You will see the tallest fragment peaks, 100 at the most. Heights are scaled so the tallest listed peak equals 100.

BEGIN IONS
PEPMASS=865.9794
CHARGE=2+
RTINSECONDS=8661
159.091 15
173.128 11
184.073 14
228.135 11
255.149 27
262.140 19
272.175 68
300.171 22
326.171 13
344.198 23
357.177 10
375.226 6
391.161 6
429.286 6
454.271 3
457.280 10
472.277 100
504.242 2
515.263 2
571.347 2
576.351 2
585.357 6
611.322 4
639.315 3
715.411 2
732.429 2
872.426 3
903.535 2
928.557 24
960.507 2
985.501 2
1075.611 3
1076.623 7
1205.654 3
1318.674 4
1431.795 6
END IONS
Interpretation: WILNEFPVFIPLDK (0.99)
Calculated mass: 1729.9443 Da
Error: -0.0 ppm
Intensity explained: 80%
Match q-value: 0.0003
Source protein: Contactin-1a (LOC106561641, A0A1S3KRP3)
Annotation: 472.277 -> y4, 272.175 -> a2, 928.557 -> y8, 344.198 -> internal-FPV, 300.171 -> b2, 262.140 -> y2, 159.091 -> immonium W, 326.171 -> internal-PLD, 228.135 -> internal-LN, 357.177 -> internal-LNE, 457.280 -> internal-PVFI, 585.357 -> y5, 391.161 -> internal-NEF, 1431.795 -> y12, 375.226 -> y3, 454.271 -> y4-H2O, 1075.611 -> y9, 639.315 -> b5-NH3, 732.429 -> y6, 504.242 -> internal-LNEF, 715.411 -> y6-NH3

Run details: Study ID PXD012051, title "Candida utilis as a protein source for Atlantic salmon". The sample was taken from Salmo salar. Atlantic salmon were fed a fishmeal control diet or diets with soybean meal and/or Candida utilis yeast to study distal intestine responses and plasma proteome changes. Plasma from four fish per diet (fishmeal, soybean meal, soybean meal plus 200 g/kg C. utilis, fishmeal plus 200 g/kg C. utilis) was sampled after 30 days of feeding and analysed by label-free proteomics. Recorded for this sample: material: blood plasma. Protein digestion was performed with trypsin. Mass spectrometer: Q Exactive.